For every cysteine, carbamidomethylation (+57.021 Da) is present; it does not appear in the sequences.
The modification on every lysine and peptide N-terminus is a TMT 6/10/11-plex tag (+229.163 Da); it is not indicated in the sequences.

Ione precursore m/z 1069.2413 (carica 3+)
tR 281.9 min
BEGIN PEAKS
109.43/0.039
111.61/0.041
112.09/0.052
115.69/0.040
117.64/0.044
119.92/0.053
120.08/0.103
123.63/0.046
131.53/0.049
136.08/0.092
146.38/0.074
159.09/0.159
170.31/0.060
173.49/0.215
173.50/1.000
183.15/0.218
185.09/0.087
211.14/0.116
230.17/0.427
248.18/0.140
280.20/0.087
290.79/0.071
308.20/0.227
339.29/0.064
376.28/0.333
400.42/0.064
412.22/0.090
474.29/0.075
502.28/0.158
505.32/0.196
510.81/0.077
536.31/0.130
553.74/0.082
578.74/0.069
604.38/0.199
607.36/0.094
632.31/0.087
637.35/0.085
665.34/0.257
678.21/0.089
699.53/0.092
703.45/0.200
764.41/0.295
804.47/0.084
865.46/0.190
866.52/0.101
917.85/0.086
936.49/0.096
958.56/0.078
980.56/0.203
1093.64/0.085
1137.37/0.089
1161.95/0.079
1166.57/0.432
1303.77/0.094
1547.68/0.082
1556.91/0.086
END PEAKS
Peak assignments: b8 (1166.57), whole tag (230.17), y1 (376.28), b5 (764.41), b4 (665.34), PPI internal (308.20), y6 (980.56), y4 (703.45), y3 (604.38), y2 (505.32), b6 (865.46), W immonium (159.09), b3 (502.28), PPIID internal (536.31), y5 (866.52), Y immonium (136.08), y7 (1093.64), a4 (637.35), a3 (474.29)
Plausible peptides:
#1 NSAYVTWDPPIIDGGSPIINYVVEK (0.99)
PTMs: only the fixed ones
Formula: C143[13C]8H231N31[15N]2O43
Explained intensity: 48%
Bond coverage: 12 of 24
Precursor neutral mass: 3204.702 Da

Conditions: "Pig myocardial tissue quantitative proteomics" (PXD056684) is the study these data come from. The sample analysed here came from Sus scrofa domesticus. Sample conditions: strain: Large White; material: myocardial tissue. For digestion, trypsin was used. Measured on Orbitrap Fusion (HCD).